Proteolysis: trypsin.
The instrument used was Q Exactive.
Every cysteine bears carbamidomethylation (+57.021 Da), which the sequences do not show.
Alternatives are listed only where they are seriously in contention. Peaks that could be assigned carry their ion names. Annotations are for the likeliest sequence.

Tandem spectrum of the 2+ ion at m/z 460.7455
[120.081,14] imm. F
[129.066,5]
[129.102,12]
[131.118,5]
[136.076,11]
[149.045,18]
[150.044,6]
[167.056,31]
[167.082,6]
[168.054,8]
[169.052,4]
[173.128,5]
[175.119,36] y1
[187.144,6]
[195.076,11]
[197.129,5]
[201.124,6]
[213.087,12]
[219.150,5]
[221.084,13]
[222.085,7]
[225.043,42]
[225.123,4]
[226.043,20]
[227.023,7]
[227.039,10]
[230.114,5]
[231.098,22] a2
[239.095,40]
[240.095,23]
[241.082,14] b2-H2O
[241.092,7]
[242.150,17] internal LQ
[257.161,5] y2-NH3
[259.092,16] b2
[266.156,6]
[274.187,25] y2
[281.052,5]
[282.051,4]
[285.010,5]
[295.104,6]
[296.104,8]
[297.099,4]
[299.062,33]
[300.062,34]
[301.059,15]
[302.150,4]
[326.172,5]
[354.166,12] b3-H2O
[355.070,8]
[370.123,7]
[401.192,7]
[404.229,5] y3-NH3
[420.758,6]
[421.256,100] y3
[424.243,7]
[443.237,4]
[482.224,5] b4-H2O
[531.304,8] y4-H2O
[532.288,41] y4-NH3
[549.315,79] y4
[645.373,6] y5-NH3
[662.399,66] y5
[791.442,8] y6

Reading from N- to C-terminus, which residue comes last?
R (arginine).

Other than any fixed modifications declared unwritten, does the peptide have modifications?
No modification to report.

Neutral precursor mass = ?
919.476 Da, found by subtracting 1.00728 from the m/z and multiplying the difference by 2.

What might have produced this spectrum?
EELQFVR - 99%

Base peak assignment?
The identity of the m/z 421.256 peak is y3: the last 3 residues (FVR), charge 1+.

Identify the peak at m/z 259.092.
m/z 259.092 corresponds to b2, i.e. the first 2 residues (EE), charge 1+.